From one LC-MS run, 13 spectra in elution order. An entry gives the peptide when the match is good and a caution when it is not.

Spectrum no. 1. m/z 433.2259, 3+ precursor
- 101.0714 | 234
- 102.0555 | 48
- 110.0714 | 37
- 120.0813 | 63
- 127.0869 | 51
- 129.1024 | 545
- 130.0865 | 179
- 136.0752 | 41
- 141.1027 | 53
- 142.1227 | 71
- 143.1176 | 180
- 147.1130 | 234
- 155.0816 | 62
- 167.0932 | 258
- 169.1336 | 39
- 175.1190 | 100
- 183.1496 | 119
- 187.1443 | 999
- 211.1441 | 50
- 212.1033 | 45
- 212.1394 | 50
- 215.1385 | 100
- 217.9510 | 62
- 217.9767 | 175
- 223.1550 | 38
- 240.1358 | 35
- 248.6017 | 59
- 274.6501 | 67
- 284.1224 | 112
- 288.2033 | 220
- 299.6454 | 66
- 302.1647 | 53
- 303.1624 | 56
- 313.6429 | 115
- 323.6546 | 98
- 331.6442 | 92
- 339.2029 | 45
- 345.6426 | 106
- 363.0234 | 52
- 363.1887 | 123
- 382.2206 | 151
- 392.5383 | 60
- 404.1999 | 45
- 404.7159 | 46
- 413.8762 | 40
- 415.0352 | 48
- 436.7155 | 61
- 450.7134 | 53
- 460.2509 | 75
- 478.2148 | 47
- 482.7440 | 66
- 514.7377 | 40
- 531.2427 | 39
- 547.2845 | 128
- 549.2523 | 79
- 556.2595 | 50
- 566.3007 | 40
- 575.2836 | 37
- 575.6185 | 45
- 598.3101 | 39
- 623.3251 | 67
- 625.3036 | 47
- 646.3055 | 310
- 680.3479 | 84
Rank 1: [Carbamidomethyl]-RPAPSGGASGDLR
Confidence in the match: 30%
Lower-ranked matches: other, probability 70%
Fragment matches:
y1+	175.1190
b5-H2O++	274.6501
y2+	288.2033
b6-H2O++	303.1624
b3+	382.2206
y4+	460.2509
y5+	547.2845
b5+	566.3007
b6+	623.3251
b7+	680.3479

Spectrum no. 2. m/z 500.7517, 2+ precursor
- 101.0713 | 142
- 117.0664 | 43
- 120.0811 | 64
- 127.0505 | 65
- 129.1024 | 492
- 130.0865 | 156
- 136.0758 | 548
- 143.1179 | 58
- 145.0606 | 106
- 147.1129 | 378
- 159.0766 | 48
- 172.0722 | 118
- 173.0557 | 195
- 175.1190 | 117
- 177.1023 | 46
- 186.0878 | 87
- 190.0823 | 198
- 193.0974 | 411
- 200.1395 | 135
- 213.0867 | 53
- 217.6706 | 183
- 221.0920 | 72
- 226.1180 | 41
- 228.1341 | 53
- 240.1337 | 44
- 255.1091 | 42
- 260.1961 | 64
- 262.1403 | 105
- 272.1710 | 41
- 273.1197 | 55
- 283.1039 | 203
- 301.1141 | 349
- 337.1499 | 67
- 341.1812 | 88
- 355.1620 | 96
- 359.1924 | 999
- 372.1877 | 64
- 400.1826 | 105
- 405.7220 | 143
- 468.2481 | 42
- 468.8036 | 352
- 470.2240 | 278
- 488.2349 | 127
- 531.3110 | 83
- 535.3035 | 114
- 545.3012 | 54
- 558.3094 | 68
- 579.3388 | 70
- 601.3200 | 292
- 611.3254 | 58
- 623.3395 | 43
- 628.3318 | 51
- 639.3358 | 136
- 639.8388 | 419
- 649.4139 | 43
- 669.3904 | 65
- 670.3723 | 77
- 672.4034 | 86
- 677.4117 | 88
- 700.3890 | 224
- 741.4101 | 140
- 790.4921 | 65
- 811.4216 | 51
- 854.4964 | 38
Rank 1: N[Deamidated]GQVIEPDK
Confidence in the match: 98%
PTMs: deamidation on N1
Fragment matches:
Imm-Q	101.0713
y1-H2O+	129.1024
y1-NH3+	130.0865
a2+	145.0606
y1+	147.1129
b2+	173.0557
internal-GQ	186.0878
internal-QV-CO	200.1395
internal-PD	213.0867
internal-QV	228.1341
y2+	262.1403
a3+	273.1197
b3-H2O+	283.1039
b3+	301.1141
y3-H2O+	341.1812
y3+	359.1924
a4+	372.1877
b4+	400.1826
y7-H2O++	405.7220
y4-H2O+	470.2240
y4+	488.2349
y5+	601.3200
y6+	700.3890
y7-NH3+	811.4216

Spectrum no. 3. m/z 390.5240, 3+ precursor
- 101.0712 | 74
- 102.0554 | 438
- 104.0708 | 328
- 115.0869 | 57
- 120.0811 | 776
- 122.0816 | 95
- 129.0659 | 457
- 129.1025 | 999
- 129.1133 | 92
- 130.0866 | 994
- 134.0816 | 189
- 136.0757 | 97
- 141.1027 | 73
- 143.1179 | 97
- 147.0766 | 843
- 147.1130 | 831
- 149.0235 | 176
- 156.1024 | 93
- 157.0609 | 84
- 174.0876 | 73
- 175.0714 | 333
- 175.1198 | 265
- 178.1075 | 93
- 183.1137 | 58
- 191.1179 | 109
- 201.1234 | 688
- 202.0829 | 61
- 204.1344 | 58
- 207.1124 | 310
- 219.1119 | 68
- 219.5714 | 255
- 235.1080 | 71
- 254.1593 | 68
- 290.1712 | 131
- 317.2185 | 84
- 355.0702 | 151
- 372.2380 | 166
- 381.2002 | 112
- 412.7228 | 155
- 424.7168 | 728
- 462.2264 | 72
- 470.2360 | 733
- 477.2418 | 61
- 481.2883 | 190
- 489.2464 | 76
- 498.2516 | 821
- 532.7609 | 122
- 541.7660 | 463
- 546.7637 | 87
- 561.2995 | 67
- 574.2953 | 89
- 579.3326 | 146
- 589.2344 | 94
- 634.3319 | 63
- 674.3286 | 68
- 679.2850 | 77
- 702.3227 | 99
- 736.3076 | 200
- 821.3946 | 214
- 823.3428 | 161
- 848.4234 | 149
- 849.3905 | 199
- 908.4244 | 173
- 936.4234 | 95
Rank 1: SSFSH[Carbamidomethyl]YSGLK
Confidence in the match: 70%
Lower-ranked matches: other, probability 30%
Fragment matches:
Imm-F	120.0811
y1-H2O+	129.1025
y1-NH3+	130.0866
Imm-Y	136.0757
a2+	147.0766
y1+	147.1130
b2-H2O+	157.0609
b2+	175.0714
internal-SF-CO	207.1124
internal-SF	235.1080
y3+	317.2185
y6++	381.2002
y7++	424.7168
y8-H2O++	489.2464
y8++	498.2516
y9-H2O++	532.7609
y9++	541.7660
y7+	848.4234

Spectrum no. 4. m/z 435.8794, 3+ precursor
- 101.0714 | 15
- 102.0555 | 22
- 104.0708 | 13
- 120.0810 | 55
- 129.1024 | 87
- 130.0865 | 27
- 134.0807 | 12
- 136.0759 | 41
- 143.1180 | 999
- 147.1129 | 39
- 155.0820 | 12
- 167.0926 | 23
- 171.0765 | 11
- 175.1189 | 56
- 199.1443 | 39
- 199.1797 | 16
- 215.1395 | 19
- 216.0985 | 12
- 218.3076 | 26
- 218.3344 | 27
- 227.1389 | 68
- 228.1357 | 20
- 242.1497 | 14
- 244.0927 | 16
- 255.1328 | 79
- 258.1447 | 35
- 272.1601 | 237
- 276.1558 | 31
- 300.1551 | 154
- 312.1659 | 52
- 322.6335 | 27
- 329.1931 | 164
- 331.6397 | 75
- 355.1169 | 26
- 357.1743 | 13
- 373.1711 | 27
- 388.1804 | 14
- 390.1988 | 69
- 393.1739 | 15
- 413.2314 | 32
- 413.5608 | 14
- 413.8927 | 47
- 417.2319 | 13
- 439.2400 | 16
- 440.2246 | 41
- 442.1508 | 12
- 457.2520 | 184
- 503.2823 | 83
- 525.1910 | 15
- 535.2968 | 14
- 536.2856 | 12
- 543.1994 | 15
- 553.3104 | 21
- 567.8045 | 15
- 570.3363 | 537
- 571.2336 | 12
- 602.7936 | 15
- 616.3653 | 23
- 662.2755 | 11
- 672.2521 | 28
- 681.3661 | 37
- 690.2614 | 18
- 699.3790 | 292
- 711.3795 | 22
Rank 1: TC[Carbamidomethyl]H[Carbamidomethyl]SFIINEK
Confidence in the match: 35%
Lower-ranked matches: other, probability 65%
Fragment matches:
Imm-E	102.0555
Imm-F	120.0810
y1-H2O+	129.1024
y1-NH3+	130.0865
y1+	147.1129
y2-H2O+	258.1447
y2+	276.1558
y3-NH3+	373.1711
y3+	390.1988
b6-H2O++	393.1739
y4+	503.2823
b4-H2O+	525.1910
b4+	543.1994
y9++	602.7936
y5+	616.3653
a5+	662.2755
b5-H2O+	672.2521
b5+	690.2614

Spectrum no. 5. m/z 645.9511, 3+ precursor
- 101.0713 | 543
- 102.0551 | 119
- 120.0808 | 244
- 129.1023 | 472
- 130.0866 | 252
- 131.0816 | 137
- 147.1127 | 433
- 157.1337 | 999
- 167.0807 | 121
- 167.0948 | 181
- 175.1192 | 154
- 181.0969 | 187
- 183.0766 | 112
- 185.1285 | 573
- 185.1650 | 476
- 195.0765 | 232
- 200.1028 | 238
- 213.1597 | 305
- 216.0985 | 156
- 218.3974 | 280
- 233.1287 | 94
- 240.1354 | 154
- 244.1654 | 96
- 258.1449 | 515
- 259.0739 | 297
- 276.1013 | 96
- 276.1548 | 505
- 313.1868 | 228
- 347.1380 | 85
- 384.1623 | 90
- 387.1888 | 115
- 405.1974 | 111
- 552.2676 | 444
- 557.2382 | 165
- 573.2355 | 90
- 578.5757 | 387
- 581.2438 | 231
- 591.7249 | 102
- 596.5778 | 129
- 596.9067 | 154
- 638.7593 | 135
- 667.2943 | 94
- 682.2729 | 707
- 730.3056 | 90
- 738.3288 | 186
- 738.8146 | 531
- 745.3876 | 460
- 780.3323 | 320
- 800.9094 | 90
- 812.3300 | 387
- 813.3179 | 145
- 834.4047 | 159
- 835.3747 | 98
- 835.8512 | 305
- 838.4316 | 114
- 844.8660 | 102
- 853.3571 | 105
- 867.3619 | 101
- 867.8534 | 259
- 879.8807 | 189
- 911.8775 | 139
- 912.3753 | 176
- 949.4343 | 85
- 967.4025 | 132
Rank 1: LAQM[Oxidation]ISDH[Carbamidomethyl]NDADFEEK
Confidence in the match: 90%
PTMs: oxidation on M4 and carbamidomethylation on H8
Fragment matches:
Imm-Q	101.0713
Imm-E	102.0551
Imm-F	120.0808
y1-H2O+	129.1023
y1-NH3+	130.0866
y1+	147.1127
a2+	157.1337
b2+	185.1285
internal-AQ	200.1028
y2-H2O+	258.1449
internal-QM[Oxidation]	276.1013
y2+	276.1548
b3+	313.1868
internal-AQM[Oxidation]	347.1380
y3-H2O+	387.1888
y3+	405.1974
y4+	552.2676
y9++	581.2438
y10++	638.7593
y5+	667.2943
y11++	682.2729
y12-NH3++	730.3056
y6+	738.3288
y12++	738.8146
y13-CH4SO++	780.3323
y13++	812.3300
y7+	853.3571
y14-H2O++	867.3619
y14-NH3++	867.8534
y15-CH4SO++	879.8807
y15++	911.8775
y15++ M+1	912.3753
y8+	967.4025

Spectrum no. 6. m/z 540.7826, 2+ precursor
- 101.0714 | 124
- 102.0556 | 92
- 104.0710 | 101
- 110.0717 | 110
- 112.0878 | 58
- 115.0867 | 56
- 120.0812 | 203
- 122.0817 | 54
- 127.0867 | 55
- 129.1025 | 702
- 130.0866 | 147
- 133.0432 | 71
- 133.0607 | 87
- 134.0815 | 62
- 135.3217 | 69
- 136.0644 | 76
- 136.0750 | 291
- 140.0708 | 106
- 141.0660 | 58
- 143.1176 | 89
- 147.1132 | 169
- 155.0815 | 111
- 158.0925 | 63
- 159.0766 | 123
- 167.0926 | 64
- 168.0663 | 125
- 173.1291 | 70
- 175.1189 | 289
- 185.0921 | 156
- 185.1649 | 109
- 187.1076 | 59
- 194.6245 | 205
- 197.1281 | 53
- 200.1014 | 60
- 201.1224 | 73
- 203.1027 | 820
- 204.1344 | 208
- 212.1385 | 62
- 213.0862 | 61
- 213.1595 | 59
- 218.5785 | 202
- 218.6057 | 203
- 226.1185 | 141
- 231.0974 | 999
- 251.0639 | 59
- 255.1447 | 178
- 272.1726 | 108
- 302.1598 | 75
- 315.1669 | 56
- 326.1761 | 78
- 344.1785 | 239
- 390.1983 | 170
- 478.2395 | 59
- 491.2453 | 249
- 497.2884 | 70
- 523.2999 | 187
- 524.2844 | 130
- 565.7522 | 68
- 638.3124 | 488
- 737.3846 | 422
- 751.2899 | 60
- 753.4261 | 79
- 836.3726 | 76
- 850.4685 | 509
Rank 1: TEIVFTGE[Carbamidomethyl]K
Confidence in the match: 75%
Lower-ranked matches: other, probability 25%
Fragment matches:
Imm-E	102.0556
Imm-F	120.0812
y1-H2O+	129.1025
y1-NH3+	130.0866
internal-TG-H2O	141.0660
y1+	147.1132
internal-TG	159.0766
internal-IV-CO	185.1649
a2+	203.1027
b2-H2O+	213.0862
internal-IV	213.1595
b2+	231.0974
y2-H2O+	315.1669
b3-H2O+	326.1761
b3+	344.1785
y3+	390.1983
y4+	491.2453
y5+	638.3124
y6+	737.3846
y7+	850.4685

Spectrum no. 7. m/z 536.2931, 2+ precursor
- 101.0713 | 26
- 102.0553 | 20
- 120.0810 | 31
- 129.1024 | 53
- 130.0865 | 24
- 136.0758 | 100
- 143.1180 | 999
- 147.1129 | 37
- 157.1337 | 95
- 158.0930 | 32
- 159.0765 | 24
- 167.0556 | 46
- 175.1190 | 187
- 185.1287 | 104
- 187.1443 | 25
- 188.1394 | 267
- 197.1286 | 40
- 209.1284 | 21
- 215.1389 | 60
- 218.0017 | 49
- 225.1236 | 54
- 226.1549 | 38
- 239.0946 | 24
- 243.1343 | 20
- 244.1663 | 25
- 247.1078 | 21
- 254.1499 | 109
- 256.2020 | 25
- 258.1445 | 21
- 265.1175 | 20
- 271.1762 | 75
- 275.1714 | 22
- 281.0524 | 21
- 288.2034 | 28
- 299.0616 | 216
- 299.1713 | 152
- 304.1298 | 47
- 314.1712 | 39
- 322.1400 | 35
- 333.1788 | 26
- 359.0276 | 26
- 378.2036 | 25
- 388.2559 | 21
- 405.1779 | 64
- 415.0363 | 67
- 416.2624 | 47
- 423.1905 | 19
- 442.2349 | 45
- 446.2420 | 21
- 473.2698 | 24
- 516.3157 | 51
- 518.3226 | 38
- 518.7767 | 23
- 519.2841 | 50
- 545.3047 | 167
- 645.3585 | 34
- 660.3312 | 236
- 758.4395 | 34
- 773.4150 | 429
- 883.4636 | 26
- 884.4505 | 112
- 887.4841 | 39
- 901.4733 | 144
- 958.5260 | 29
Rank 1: [Carbamidomethyl]-LQIDEQLR
Confidence in the match: 90%
PTMs: carbamidomethylation on the N-terminus
Fragment matches:
Imm-Q	101.0713
Imm-E	102.0553
a1+	143.1180
y1-NH3+	158.0930
y1+	175.1190
a2+	271.1762
y2+	288.2034
b2+	299.1713
y6-H2O++	378.2036
y3+	416.2624
y7-H2O++	442.2349
y4+	545.3047
y5+	660.3312
y6+	773.4150
y7-H2O+	883.4636
y7-NH3+	884.4505
y7+	901.4733

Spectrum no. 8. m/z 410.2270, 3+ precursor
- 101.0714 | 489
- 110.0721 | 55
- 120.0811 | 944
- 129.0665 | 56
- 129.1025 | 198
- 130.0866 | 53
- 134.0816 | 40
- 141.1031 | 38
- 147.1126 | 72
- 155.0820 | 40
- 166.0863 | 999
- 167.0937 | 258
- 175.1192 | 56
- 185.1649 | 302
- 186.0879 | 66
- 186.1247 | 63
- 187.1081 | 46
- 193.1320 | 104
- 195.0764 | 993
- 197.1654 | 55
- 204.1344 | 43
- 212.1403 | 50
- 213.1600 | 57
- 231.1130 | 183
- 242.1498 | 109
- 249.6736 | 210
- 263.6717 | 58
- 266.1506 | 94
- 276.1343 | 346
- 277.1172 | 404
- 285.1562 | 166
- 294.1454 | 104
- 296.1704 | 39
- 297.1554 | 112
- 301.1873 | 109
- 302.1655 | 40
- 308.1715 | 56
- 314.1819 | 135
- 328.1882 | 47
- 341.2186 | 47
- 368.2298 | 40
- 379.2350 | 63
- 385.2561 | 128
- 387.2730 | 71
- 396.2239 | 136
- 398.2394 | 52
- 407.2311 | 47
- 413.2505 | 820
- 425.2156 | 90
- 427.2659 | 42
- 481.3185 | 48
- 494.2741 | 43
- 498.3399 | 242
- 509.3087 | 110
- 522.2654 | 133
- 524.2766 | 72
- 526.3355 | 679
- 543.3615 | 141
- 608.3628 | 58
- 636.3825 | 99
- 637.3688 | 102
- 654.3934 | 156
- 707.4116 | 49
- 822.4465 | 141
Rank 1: not identified

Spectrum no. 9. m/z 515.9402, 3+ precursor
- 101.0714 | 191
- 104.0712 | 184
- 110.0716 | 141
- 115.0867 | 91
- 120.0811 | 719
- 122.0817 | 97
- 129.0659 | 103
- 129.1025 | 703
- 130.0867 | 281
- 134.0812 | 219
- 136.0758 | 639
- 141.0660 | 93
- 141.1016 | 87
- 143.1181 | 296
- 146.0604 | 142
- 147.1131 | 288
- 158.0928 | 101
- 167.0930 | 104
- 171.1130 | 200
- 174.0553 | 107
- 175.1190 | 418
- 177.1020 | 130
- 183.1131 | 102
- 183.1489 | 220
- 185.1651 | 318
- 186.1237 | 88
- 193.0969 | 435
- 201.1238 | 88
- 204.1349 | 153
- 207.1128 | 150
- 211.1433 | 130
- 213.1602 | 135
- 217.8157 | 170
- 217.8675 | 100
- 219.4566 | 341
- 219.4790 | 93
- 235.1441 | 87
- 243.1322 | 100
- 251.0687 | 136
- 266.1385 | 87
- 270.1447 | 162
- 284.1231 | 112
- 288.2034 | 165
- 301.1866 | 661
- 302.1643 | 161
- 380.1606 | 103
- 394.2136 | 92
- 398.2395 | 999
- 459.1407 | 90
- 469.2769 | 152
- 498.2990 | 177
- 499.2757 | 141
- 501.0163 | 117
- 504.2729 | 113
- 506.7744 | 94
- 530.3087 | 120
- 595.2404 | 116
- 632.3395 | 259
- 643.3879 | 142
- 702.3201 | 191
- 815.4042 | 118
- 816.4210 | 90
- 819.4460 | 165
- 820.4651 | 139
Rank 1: [Carbamidomethyl]-SGKWEGLVYAPPGK
Confidence in the match: 55%
Lower-ranked matches: SGKWE[Carbamidomethyl]GLVYAPPGK, probability 15%; other, probability 30%
Same sequence; the site is what is uncertain.
Fragment matches (first sequence):
y1-H2O+	129.1025
y1-NH3+	130.0867
Imm-Y	136.0758
y1+	147.1131
y2-H2O+	186.1237
y2+	204.1349
y5++	235.1441
y3+	301.1866
y4+	398.2395
y5+	469.2769
y10-H2O++	506.7744
y6+	632.3395
b6+	702.3201
b7+	815.4042

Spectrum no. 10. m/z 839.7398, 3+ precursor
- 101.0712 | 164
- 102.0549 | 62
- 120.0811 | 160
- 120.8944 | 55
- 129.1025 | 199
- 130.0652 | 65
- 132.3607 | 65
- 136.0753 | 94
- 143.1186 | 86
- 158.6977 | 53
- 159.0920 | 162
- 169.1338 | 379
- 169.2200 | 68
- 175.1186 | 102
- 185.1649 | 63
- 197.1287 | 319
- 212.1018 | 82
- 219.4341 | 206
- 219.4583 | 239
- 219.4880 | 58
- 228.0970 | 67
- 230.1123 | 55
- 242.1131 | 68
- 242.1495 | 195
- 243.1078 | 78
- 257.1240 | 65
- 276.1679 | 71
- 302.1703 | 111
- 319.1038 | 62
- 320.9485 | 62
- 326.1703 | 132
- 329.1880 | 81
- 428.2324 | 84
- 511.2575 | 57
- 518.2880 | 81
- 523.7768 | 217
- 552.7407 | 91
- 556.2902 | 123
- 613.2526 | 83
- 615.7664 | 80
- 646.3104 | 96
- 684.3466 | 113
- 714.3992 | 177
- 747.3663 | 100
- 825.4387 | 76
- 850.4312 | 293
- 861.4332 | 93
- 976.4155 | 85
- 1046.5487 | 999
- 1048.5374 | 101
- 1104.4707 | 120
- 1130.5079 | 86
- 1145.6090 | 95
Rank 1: AAVWGAQGQNC[Carbamidomethyl]TQVPVSSASELTR
Confidence in the match: 90%
PTMs: carbamidomethylation on C11
Fragment matches:
Imm-Q	101.0712
Imm-E	102.0549
Imm-W	159.0920
y1+	175.1186
b3+	242.1495
internal-GAQ	257.1240
y2+	276.1679
b4+	428.2324
y4+	518.2880
y10++	523.7768
b6+	556.2902
b7+	684.3466
y8+	850.4312
y10+	1046.5487
y11+	1145.6090

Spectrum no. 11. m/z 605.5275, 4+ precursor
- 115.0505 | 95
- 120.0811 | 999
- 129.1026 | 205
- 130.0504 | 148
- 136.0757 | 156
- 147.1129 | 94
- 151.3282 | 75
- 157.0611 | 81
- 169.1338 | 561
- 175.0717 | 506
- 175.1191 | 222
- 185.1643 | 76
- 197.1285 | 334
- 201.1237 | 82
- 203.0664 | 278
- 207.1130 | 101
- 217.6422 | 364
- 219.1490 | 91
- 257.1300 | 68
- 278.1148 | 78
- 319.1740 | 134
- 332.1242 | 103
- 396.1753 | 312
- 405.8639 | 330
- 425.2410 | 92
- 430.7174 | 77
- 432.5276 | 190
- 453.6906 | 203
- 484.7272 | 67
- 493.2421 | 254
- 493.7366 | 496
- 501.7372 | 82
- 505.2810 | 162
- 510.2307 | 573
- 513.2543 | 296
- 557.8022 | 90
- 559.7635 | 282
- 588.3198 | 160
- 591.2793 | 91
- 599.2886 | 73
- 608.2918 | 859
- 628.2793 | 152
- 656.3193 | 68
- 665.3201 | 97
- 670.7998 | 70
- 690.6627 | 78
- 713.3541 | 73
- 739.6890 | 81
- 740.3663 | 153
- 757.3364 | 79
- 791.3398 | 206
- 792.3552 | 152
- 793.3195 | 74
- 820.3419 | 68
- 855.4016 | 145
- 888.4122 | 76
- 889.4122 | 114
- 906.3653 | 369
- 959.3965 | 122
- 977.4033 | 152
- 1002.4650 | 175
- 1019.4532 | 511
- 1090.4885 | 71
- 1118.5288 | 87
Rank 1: DSFDDRGPSLNPVLDYDH[Carbamidomethyl]GSR
Confidence in the match: 75%
Lower-ranked matches: other, probability 25%
Fragment matches:
Imm-F	120.0811
Imm-Y	136.0757
internal-PV-CO	169.1338
a2+	175.0717
y1+	175.1191
internal-PV	197.1285
internal-SL	201.1237
b2+	203.0664
y4++	257.1300
y3+	319.1740
b3-H2O+	332.1242
y6++	396.1753
y10+++	405.8639
internal-PVLD	425.2410
y7++	453.6906
y8++	510.2307
y4+	513.2543
y9++	559.7635
y10-H2O++	599.2886
y10++	608.2918
y5+	628.2793
y11-H2O++	656.3193
y11++	665.3201
y18+++	690.6627
y12-NH3++	713.3541
y19+++	739.6890
y6+	791.3398
b7+	793.3195
y7+	906.3653
b9-H2O+	959.3965
b9+	977.4033
y8+	1019.4532
b10+	1090.4885
y9+	1118.5288

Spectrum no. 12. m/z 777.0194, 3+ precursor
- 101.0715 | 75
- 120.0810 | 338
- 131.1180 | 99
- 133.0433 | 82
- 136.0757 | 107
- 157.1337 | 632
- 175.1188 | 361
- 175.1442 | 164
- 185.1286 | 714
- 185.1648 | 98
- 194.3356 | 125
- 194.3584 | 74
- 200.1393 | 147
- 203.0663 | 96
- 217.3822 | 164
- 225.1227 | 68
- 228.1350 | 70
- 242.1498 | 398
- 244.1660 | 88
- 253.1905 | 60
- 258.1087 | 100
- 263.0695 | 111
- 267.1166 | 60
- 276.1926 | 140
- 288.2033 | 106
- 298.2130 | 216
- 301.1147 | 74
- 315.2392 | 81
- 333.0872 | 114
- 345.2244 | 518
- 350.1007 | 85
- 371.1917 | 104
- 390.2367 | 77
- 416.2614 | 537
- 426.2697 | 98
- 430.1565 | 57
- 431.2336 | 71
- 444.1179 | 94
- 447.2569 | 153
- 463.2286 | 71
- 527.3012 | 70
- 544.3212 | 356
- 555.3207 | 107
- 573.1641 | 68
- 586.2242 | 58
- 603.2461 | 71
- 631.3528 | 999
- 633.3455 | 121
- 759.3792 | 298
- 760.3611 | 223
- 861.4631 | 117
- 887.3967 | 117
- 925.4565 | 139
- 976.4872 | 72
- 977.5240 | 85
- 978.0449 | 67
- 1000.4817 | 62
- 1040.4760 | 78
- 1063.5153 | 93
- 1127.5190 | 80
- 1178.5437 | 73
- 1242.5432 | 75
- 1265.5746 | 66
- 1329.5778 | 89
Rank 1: AILQEN[Deamidated]GC[Carbamidomethyl]LSDSDM[Oxidation]FSQAGLR
Confidence in the match: 95%
PTMs: deamidation on N6, carbamidomethylation on C8 and oxidation on M14
Fragment matches:
Imm-Q	101.0715
Imm-F	120.0810
Imm-C(cam)	133.0433
a2+	157.1337
y1+	175.1188
b2+	185.1286
internal-SD	203.0663
internal-LQ	242.1498
internal-QE	258.1087
internal-DM[Oxidation]	263.0695
y2+	288.2033
b3+	298.2130
internal-N[Deamidated]GC[Carbamidomethyl]	333.0872
y3+	345.2244
internal-SDM[Oxidation]	350.1007
internal-LQE	371.1917
y4+	416.2614
b4+	426.2697
internal-QEN[Deamidated]G	430.1565
y8-CH4SO++	431.2336
y8++	463.2286
y5+	544.3212
b5+	555.3207
y6+	631.3528
y8-CH4SO+	861.4631
b8+	887.3967
y8+	925.4565
y9-CH4SO+	976.4872
b9+	1000.4817
y9+	1040.4760
y10-CH4SO+	1063.5153
y10+	1127.5190
y11-CH4SO+	1178.5437
y11+	1242.5432
y12-CH4SO+	1265.5746
y12+	1329.5778

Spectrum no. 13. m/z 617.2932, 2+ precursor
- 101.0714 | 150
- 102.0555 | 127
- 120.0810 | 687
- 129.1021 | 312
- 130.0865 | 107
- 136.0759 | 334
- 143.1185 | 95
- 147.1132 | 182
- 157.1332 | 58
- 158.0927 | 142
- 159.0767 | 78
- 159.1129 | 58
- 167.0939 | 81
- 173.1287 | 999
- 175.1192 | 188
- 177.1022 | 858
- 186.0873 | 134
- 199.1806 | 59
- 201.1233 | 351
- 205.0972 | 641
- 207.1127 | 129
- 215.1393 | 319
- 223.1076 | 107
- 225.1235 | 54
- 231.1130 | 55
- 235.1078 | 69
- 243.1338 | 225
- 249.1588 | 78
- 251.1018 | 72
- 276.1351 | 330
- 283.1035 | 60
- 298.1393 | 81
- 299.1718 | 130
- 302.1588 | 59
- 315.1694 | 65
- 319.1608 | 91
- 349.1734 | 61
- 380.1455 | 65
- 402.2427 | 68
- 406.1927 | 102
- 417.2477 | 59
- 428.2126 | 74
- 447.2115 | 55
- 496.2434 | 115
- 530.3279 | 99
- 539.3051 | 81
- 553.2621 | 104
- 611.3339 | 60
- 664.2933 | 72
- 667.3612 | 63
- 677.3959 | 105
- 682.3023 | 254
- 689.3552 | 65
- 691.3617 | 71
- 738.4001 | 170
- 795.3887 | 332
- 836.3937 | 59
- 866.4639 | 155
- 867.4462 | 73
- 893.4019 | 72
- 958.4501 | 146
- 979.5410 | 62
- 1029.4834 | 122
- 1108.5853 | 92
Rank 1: GFAYIEFSD[Carbamidomethyl]K
Confidence in the match: 75%
Lower-ranked matches: other, probability 25%
Fragment matches:
Imm-E	102.0555
Imm-F	120.0810
y1-H2O+	129.1021
y1-NH3+	130.0865
Imm-Y	136.0759
y1+	147.1132
a2+	177.1022
b2+	205.0972
internal-AY-CO	207.1127
internal-IE-CO	215.1393
internal-IE-H2O	225.1235
internal-AY	235.1078
internal-IE	243.1338
b3+	276.1351
y2+	319.1608
y3+	406.1927
y4+	553.2621
y5-H2O+	664.2933
y5+	682.3023
y6+	795.3887
y7+	958.4501
y8+	1029.4834

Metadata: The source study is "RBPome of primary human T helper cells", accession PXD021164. Taxon: Homo sapiens. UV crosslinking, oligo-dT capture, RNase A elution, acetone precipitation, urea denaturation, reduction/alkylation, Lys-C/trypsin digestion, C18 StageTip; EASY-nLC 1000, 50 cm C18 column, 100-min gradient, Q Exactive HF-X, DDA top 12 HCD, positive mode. Conditions of this sample: material: CD4+ T helper cells (TH0 culture); treatment: UV crosslinking; extract: oligo-dT RNA interactome capture eluate, RNase treated. The digesting enzyme was trypsin. MS/MS fragmentation: HCD.